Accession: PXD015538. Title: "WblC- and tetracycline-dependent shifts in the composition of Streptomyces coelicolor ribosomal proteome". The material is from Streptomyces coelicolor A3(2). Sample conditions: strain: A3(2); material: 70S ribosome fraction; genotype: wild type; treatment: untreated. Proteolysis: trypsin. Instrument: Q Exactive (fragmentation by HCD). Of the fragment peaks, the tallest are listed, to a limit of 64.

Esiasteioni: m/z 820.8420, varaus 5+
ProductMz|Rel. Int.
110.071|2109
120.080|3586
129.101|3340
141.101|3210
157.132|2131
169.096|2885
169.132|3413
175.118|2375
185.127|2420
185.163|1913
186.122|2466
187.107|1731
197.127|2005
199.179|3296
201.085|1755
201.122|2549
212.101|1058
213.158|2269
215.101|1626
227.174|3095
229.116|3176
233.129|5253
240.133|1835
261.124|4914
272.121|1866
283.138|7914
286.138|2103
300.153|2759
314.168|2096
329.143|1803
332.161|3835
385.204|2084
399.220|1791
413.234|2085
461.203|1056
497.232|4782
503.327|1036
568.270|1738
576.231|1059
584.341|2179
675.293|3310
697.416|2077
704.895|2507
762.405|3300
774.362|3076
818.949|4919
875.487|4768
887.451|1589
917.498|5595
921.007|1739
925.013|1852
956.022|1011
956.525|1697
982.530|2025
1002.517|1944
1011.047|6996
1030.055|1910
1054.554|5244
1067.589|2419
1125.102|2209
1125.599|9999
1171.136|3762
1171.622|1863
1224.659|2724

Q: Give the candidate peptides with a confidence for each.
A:
#1 M[+15.9949]LAEDVVIDGKVIAPANVDLGDVLIDALVAHGVEEVKTR (99%)

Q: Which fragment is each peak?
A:
* 1125.599 = y10
* 283.138 = internal PAN
* 1011.047 = y19 2+
* 917.498 = y8
* 233.129 = a2
* 1054.554 = y9
* 818.949 = y15 2+
* 261.124 = b2
* 497.232 = internal PANVD
* 875.487 = y16 2+
* 332.161 = b3
* 675.293 = b6
* 762.405 = y14 2+
* 199.179 = internal LI-CO
* 141.101 = internal AP-CO
* 229.116 = internal ID
* 227.174 = internal LI
* 774.362 = b7
* 169.096 = internal AP
* 300.153 = internal IDA
* 1224.659 = y11
* 201.122 = internal ID-CO
* 704.895 = y13 2+
* 186.122 = internal GK
* 185.127 = internal LA
* 1067.589 = y20 2+
* 175.118 = y1
* 213.158 = internal VI
* 1125.102 = y21 2+
* 157.132 = internal LA-CO
* 110.071 = imm(H)
* 286.138 = internal IDG
* 314.168 = internal LAE
* 413.234 = internal LIDA
* 385.204 = internal VIDG
* 982.530 = y18 2+
* 197.127 = b2-CH4SO
* 185.163 = internal VI-CO
* 272.121 = internal GDV
* 240.133 = internal APA
* 329.143 = internal NVD
* 399.220 = internal DALV
* 201.085 = internal AE
* 187.107 = internal DV-CO
* 215.101 = internal DV
* 887.451 = b8
* 576.231 = b5
* 461.203 = b4
* 503.327 = y4

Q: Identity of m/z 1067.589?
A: The ion at m/z 1067.589 is y20 2+, corresponding to the last 20 residues (LGDVLIDALVAHGVEEVKTR), charge 2+.

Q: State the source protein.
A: DNA-directed RNA polymerase subunit beta' (rpoC, Q8CJT1), residues 919 to 957.